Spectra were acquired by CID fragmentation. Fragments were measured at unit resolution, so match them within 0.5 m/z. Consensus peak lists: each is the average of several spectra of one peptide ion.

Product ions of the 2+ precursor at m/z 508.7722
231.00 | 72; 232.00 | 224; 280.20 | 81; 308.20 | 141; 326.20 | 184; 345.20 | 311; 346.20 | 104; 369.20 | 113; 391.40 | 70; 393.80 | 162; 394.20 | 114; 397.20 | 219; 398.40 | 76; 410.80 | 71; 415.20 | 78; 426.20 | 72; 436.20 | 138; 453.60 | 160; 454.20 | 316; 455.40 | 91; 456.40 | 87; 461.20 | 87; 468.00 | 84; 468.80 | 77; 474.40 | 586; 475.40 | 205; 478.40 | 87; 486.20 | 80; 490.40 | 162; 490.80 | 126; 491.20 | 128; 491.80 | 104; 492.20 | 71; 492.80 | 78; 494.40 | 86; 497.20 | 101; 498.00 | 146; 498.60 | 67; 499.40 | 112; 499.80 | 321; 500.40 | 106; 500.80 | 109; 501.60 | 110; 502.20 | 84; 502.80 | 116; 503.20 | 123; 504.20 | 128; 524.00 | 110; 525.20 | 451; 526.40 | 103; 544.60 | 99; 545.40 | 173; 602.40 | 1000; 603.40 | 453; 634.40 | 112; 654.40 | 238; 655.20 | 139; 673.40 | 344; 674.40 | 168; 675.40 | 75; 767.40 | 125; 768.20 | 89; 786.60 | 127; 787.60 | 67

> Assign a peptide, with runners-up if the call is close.
ETLAGAELGR (confidence 0.99)

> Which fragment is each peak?
602.40 y6
474.40 y4
603.40 y6 iso1
673.40 y7
499.80 prec-H2O^2
454.20 b5-H2O
345.20 y3
654.40 b7-H2O
397.20 b4-H2O
475.40 y4 iso1
326.20 b3-H2O
545.40 y5
674.40 y7 iso1
786.60 y8
767.40 b8-H2O
455.40 b5-H2O iso1
415.20 b4
398.40 b4-H2O iso1
231.00 b2
787.60 y8 iso1

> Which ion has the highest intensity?
The ion at m/z 602.40 is y6, corresponding to the last 6 residues (GAELGR), charge 1+.

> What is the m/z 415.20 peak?
m/z 415.20 corresponds to b4, i.e. the first 4 residues (ETLA), charge 1+.

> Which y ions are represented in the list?
y3, y4, y5, y6, y7 and y8.

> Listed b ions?
b2 and b4.